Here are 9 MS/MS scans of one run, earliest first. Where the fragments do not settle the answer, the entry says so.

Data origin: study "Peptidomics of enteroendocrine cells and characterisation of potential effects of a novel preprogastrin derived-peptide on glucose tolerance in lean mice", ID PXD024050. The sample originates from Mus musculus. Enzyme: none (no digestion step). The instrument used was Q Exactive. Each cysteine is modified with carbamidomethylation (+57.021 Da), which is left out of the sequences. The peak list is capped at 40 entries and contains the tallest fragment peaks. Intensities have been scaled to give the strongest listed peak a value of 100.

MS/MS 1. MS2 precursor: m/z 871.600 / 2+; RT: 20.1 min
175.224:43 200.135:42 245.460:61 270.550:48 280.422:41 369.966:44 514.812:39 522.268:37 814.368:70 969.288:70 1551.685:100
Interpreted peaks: nothing assigned
Hits: unknown

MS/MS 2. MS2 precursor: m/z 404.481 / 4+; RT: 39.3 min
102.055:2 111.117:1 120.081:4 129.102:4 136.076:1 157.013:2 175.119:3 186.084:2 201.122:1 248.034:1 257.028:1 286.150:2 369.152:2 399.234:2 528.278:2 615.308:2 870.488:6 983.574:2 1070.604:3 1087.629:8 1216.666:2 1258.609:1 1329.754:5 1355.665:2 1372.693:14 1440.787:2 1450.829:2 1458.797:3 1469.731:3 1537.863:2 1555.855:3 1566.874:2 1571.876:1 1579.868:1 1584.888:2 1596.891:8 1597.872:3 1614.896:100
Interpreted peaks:
* 175.119 = y1 +R
* 1087.629 = y9
* 1216.666 = y10 +E
* 1329.754 = y11 +I
* 286.150 = b2 +(+42.01)-SR
* 399.234 = b3 +I
* 528.278 = b4 +E
* 615.308 = b5 +S
* 1440.787 = b12
* 870.488 = y7-NH3
* 983.574 = y8-NH3
* 1070.604 = y9-NH3
* 102.055 = a1
* 1614.896 = prec
Hits:
#1 (+42.01)-SRIESLTRARIDR: 0.90
Explained intensity: 68%; Source protein: Rho guanine nucleotide exchange factor 2 (Arhgef2, Q60875); Order not shown by the fragments: S1-R2, L6-D12

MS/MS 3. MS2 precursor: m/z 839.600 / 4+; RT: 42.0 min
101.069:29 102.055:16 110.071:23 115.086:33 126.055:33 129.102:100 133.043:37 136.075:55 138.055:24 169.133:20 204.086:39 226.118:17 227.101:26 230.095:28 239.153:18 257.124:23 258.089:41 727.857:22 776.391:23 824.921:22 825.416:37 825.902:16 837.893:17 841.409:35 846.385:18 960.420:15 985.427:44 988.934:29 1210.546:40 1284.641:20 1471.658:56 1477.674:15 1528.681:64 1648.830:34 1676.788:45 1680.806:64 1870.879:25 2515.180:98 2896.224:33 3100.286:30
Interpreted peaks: nothing assigned
Hits: none found

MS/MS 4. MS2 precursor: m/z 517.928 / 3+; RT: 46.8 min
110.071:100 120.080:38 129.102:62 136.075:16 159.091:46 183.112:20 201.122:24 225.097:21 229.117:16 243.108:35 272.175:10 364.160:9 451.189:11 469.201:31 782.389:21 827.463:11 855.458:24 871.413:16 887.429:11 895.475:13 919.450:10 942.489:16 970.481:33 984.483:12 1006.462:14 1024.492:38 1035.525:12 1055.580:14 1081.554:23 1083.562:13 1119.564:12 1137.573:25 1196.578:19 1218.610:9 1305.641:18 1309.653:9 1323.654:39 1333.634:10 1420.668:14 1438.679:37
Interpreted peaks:
* 243.108 = y2 +HS
* 469.201 = y4 +PE
* 887.429 = y7 +RYV
* 1024.492 = y8 +H
* 1137.573 = y9 +I
* 1323.654 = y10 +W
* 1438.679 = y11 +D
* 229.117 = b2 +LD
* 1083.562 = b8
* 1309.653 = b10 +PE
* 225.097 = y2-H2O
* 451.189 = y4-H2O
* 1119.564 = y9-H2O
* 1305.641 = y10-H2O
* 1420.668 = y11-H2O
* 201.122 = a2
* 1055.580 = a8
* 364.160 = int. PEH
* 110.071 = imm(H)
* 136.075 = imm(Y)
* 159.091 = imm(W)
Hits:
#1 LDWIHRYVPEHS: 0.99
Explained intensity: 59%; Source protein: Tryptase beta-2 (Tpsb2, P21845); Order not shown by the fragments: R6-V8, P9-E10, H11-S12

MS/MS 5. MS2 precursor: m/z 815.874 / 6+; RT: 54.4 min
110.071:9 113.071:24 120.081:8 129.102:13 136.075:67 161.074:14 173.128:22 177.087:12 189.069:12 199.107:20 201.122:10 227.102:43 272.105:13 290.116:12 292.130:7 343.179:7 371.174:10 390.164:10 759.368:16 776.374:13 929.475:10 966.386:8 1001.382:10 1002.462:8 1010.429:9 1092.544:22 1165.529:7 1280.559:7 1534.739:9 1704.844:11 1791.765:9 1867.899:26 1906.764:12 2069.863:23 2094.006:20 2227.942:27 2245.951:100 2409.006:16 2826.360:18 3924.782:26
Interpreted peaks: nothing assigned
Hits: no reliable match

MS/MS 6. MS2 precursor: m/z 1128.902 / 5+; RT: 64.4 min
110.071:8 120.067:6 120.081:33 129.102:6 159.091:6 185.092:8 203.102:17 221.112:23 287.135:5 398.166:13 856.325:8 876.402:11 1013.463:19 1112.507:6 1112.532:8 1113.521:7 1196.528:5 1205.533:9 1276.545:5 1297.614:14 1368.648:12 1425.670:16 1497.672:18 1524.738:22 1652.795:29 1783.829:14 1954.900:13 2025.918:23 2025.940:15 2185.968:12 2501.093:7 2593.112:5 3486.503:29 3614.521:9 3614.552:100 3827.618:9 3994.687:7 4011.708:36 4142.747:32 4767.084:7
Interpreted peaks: nothing assigned
Hits: unknown

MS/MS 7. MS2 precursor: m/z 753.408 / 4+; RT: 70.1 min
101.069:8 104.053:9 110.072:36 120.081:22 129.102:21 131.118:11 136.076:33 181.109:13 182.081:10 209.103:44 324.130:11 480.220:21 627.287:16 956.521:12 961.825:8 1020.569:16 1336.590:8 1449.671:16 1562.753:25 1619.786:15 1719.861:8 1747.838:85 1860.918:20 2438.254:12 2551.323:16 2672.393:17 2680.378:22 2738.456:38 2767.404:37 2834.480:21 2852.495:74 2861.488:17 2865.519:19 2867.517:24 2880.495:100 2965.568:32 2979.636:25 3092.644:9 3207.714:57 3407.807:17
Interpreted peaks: nothing assigned
Hits: not identified

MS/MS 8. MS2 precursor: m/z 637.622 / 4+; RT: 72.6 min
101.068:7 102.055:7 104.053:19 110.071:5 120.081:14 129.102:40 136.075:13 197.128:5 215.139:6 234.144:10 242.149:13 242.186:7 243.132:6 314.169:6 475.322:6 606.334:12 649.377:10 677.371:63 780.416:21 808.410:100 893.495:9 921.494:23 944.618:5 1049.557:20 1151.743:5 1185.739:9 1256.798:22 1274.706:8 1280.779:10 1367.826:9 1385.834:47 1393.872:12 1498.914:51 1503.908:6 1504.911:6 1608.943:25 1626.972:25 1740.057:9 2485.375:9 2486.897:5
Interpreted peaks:
* 234.144 = y2 +KS
* 475.322 = y4 +KL
* 944.618 = y8
* 1256.798 = y11 +ALQ
* 1385.834 = y12 +E
* 1498.914 = y13 +I
* 1626.972 = y14 +Q
* 1740.057 = y15 +L
* 606.334 = b6
* 677.371 = b7 +A
* 808.410 = b8 +M
* 921.494 = b9 +L
* 1049.557 = b10 +Q
* 1367.826 = y12-H2O
* 197.128 = a2
* 649.377 = a7
* 780.416 = a8
* 893.495 = a9
* 215.139 = int. IE-CO
* 242.149 = int. LQ
* 242.186 = int. LK
* 243.132 = int. IE
* 314.169 = int. IEA
* 102.055 = imm(E)
* 104.053 = imm(M)
Hits:
#1 (-17.03)-QLRAPGAMLQIEALQEVLKKLKS: 0.99
Explained intensity: 75%; Source protein: Cocaine- and amphetamine-regulated transcript protein (Cartpt, P56388); Order not shown by the fragments: Q1-G6, A13-Q15, E16-K19, K20-L21, K22-S23

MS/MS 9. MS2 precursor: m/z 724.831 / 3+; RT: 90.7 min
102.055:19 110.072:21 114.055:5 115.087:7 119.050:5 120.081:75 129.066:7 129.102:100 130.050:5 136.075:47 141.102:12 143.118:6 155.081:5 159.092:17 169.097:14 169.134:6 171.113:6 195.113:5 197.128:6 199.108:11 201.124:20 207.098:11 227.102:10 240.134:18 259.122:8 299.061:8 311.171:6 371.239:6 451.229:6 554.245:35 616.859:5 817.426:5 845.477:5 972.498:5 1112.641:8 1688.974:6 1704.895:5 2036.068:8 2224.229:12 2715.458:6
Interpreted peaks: nothing assigned
Hits: no peptide assigned